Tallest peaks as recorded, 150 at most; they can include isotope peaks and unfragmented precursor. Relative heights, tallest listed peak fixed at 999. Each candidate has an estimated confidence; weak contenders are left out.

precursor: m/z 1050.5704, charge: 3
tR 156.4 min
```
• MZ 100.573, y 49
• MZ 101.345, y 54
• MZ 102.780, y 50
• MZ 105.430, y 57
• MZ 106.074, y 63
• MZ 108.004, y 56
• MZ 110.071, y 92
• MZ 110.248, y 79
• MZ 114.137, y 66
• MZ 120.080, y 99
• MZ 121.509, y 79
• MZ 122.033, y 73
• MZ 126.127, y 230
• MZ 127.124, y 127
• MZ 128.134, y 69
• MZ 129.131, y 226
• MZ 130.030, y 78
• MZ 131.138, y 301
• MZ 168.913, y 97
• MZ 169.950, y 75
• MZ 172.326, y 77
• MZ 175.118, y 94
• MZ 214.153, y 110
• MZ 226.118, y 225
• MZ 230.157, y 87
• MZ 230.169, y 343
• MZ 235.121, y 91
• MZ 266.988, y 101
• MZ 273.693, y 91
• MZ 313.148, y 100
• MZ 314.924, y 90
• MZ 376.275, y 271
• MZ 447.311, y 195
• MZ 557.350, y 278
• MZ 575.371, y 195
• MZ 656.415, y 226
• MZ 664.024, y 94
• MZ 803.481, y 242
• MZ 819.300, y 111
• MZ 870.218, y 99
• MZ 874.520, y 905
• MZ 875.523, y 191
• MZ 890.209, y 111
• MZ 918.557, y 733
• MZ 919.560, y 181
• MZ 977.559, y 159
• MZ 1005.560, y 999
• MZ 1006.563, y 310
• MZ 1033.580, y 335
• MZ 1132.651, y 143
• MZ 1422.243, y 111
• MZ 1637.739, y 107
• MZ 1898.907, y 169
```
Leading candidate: [TMT6plex]-VIDVFAMPQSGTGVSVEAVDPVFQAK[TMT6plex] (strong, 90%)
Modifications: a TMT 6/10/11-plex tag on the N-terminus and a TMT 6/10/11-plex tag on K26
Calculated monoisotopic mass: 3148.6884 Da
Intensity explained: 74%
Source protein: MPN domain-containing protein (PSMD14, A0ABI7Y6G0)
Protein's organism: Felis catus
Measured neutral mass: 3148.689 Da
What each peak is: immonium F at 120.080, reporter at 126.127, reporter at 127.124, reporter at 128.134, reporter at 129.131, reporter at 131.138, internal-PQ at 226.118, intact tag at 230.169, internal-PQS at 313.148, y1 at 376.275, y2 at 447.311, b3 at 557.350, y3 at 575.371, b4 at 656.415, b5 at 803.481, b6 at 874.520, b6 M+1 at 875.523, y6 at 918.557, y6 M+1 at 919.560, a7 at 977.559, b7 at 1005.560, b7 M+1 at 1006.563, y7 at 1033.580, y8 at 1132.651

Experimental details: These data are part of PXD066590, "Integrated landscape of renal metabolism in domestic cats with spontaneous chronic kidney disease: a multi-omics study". Species of origin: Felis catus. Proteins were cut into peptides with trypsin. MS instrument: Orbitrap Fusion Lumos.